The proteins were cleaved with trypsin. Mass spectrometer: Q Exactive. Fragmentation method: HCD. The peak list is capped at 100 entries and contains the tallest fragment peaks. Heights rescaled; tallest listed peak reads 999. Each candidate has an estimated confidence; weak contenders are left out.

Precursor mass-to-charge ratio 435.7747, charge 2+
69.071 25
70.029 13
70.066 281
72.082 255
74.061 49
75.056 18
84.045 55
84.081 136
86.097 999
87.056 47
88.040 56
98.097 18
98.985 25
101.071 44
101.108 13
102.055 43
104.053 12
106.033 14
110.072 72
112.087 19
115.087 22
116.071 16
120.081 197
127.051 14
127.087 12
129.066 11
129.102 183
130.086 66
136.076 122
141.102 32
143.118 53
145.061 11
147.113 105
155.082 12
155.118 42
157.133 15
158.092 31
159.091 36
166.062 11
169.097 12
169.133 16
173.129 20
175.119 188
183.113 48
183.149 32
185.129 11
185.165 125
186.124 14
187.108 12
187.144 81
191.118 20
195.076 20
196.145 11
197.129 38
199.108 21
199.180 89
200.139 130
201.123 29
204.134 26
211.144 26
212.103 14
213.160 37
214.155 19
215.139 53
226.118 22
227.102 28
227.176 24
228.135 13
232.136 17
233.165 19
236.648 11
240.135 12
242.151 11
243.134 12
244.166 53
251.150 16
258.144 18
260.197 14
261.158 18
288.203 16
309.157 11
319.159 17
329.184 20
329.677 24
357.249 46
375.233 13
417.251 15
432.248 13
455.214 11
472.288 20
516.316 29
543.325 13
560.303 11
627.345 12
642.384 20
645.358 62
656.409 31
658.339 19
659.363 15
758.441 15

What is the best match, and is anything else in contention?
TLLAPLSR (fairly confident)

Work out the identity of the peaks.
{"y1 +R": 175.119, "y3 +LS": 375.233, "y4 +P": 472.288, "y4²⁺": 236.648, "y5 +A": 543.325, "y6 +L": 656.409, "b2 +TL": 215.139, "y1-NH3": 158.092, "y4-NH3²⁺": 228.135, "b2-H2O": 197.129, "a1": 74.061, "a2": 187.144, "Imm-P": 70.066, "Imm-L/I": 86.097, "Imm-R-NH3": 112.087}

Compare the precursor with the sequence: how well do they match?
m/z (calc) = 435.7740; error = +1.6 ppm.

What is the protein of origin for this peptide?
Iron-sulfur cluster co-chaperone protein HscB (HSCB, Q8IWL3), residues 130 to 137.